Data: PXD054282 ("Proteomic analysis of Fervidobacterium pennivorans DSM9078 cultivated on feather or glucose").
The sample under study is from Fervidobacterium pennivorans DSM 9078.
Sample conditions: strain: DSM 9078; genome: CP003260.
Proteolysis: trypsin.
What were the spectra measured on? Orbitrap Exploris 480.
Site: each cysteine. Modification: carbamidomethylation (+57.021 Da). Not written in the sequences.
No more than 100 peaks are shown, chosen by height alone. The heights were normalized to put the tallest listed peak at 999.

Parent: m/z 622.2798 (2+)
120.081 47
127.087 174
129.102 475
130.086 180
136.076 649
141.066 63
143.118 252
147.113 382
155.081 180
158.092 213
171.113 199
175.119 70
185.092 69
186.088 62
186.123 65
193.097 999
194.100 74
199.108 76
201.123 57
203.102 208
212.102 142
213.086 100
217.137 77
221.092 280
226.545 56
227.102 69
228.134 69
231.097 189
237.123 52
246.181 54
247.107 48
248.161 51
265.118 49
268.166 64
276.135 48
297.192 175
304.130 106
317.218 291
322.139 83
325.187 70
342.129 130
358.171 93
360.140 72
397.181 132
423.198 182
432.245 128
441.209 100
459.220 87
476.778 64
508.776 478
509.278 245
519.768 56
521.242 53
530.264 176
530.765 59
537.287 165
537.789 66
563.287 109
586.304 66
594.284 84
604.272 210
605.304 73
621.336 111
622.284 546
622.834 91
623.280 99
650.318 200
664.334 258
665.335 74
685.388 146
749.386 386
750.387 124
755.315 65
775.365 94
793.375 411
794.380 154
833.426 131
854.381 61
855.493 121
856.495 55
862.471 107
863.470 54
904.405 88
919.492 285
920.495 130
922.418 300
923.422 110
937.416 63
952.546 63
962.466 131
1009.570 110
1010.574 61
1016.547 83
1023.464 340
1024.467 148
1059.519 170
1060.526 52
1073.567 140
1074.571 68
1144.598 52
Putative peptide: GYTEETMDGIK
Confidence: confident
Modified residues: none; Formula: C52H82N12O21S; Monoisotopic mass: 1242.5438 Da; Bonds covered: 8 of 10; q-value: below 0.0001; Order taken from the database: G1-Y2, G9-I10
Interpreted peaks: 129.102 [y1-H2O]; 130.086 [y1-NH3]; 136.076 [imm. Y]; 147.113 [y1]; 193.097 [a2]; 194.100 [a2 iso1]; 221.092 [b2]; 304.130 [b3-H2O]; 317.218 [y3]; 322.139 [b3]; 342.129 [int. TEE-H2O]; 360.140 [int. TEE]; 432.245 [y4]; 563.287 [y5]; 622.284 [prec++]; 664.334 [y6]; 665.335 [y6 iso1]; 775.365 [y7-H2O]; 793.375 [y7]; 794.380 [y7 iso1]; 904.405 [y8-H2O]; 922.418 [y8]; 923.422 [y8 iso1]; 1023.464 [y9]; 1024.467 [y9 iso1]